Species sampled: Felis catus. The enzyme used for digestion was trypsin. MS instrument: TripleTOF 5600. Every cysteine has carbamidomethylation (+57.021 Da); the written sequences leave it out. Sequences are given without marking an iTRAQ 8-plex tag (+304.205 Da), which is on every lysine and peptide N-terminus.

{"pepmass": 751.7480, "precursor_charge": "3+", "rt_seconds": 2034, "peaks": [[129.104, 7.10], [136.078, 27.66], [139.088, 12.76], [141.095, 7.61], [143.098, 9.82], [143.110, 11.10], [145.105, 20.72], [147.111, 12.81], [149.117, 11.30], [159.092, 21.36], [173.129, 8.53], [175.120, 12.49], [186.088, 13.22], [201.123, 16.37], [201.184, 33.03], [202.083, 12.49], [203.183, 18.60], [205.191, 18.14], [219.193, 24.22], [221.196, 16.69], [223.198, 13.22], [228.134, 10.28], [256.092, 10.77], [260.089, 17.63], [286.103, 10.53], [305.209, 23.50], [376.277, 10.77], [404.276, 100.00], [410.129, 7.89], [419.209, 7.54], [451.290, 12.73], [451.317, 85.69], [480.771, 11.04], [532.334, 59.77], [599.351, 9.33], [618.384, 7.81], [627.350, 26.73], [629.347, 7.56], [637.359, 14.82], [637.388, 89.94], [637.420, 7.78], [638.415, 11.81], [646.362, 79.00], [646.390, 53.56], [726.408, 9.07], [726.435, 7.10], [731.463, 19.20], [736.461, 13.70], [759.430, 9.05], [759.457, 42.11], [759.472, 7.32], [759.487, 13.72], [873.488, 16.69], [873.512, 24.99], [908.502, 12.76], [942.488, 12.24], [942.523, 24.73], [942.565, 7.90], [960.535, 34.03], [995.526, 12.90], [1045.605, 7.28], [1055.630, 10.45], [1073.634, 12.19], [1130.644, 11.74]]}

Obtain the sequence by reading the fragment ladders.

The precursor m/z of 751.7480 at charge 3+ translates to a neutral mass of 2252.222 Da.

The y ions, taken from the C-terminus, build up from water plus a proton (19.018):
y1 451.317: +432.299 = K(+304.21)
y2 637.388: +186.071 = W
y3 736.461: +99.073 = V
y5 908.502: +172.041 = a gap that fits D + G (order open)
From the final y ion to the full peptide (MH+): 1344.73 = a gap, not read here

We read the b series from the N-terminus, starting from a proton (1.007):
b1 404.276: +403.269 = V with the terminal +304.21
b2 532.334: +128.058 = Q
b3 646.390: +114.056 = N
b4 759.472: +113.082 = L/I
b5 873.512: +114.040 = N
b6 960.535: +87.023 = S
b7 1073.634: +113.099 = L/I
b8 1130.644: +57.010 = G

Given the precursor mass, the b ion at 1130.644 and the y ion at 908.502 break bonds that are 215.09 apart: a gap that fits N + T, or Q + S (order open)

Result: VQNLNSLG[215.09][172.041]VWK, incomplete where a mass is shown. L = Leu or Ile.

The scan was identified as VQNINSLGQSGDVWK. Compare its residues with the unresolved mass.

QS accounts for the 215.09 gap (calc. 215.091).
GD accounts for the 172.041 gap (calc. 172.048).
Peptide mass: 2252.237 Da (calculated).

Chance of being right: 0.99
Assigned peaks: 404.276: b1, 637.388: y2, 451.317: y1, 532.334: b2, 646.390: b3, 960.535: b6, 873.512: b5, 942.523: b6-H2O, 305.209: cleaved tag, 159.092: immonium W, 201.123: internal SL, 736.461: y3, 186.088: internal GQ, 908.502: y5, 202.083: internal NS, 1073.634: b7, 1130.644: b8, 1055.630: b7-H2O, 228.134: internal NI, 173.129: internal SL-CO, 618.384: a3, 629.347: b3-NH3, 759.472: b4